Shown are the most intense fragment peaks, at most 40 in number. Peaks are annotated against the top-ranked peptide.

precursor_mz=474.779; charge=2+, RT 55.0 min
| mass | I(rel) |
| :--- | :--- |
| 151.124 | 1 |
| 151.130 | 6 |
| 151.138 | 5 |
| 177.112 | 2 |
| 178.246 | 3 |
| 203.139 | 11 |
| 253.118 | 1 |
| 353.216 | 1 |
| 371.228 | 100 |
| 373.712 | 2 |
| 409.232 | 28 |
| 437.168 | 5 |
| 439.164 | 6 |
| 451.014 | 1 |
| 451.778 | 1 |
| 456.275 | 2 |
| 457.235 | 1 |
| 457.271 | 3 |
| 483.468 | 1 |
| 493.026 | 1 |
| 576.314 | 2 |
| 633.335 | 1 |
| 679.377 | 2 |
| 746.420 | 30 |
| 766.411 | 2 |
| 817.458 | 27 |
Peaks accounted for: 203.139 y2 +AL | 576.314 b5 | 633.335 b6 +G | 746.420 b7 +L | 373.712 b7^2 | 817.458 b8 +A | 409.232 b8^2
Peptide: HPLEVGLAL, probability 99%
PTMs: none
Share of listed intensity explained: 41%
Order taken from the database: H1-V5

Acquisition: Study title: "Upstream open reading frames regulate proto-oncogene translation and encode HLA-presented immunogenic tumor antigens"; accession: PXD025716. The biological material was derived from Homo sapiens. Recorded for this sample: material: CD34-enriched hematopoietic progenitor cells from mobilized blood; clinical group: benign (no hematological malignancy); extract: HLA class I peptides (W6/32 immunoaffinity); method: nano-LC-MS/MS, Orbitrap Fusion Lumos, CID, positive. Digestion protocol: none (no protease). Fragmented using CID.